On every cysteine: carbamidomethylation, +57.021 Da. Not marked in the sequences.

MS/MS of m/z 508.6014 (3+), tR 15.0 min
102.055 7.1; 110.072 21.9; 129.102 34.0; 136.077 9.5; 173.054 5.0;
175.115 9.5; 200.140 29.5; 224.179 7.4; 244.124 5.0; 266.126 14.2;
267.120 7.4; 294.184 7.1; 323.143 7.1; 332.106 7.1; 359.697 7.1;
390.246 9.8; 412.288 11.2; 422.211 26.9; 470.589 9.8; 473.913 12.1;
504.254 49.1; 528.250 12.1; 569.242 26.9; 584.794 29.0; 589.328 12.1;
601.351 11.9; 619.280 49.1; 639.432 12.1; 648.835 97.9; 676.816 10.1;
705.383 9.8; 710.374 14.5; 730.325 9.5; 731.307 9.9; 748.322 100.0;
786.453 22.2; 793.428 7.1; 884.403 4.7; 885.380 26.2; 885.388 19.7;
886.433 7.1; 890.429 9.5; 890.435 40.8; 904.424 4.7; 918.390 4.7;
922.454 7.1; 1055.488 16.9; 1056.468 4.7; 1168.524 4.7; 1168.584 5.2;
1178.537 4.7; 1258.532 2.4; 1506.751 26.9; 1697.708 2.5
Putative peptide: NIKLGIHEDSQNR
Confidence: toss-up
Close rivals: NLKLGIHEDSQNR (toss-up)
I/L variants: identical fragment masses.
Measured neutral mass: 1522.782 Da
Explained peaks for the leading candidate: y6 = 748.32, y11²⁺ = 648.84, y4 = 504.25, y5 = 619.28, a2 = 200.14, y10²⁺ = 584.79, y7 = 885.38, imm. H = 110.07, y9 = 1055.49, y9²⁺ = 528.25, y6-NH3 = 731.31, y12³⁺ = 470.59, y12²⁺ = 705.38, y6-H2O = 730.33, imm. E = 102.06, y10 = 1168.58

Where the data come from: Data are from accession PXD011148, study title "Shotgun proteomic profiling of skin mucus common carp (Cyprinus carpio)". Source species: Cyprinus carpio. The study examines how common carp skin mucus proteins change after exposure to the ciliate parasite Ichthyophthirius multifiliis. Fish were exposed by cohabitation with naturally infected gourami, and their skin mucus was sampled at 1 and 9 days post-exposure, alongside non-exposed controls (3 fish per group). Cleaved with trypsin. These spectra were measured on TripleTOF 5600.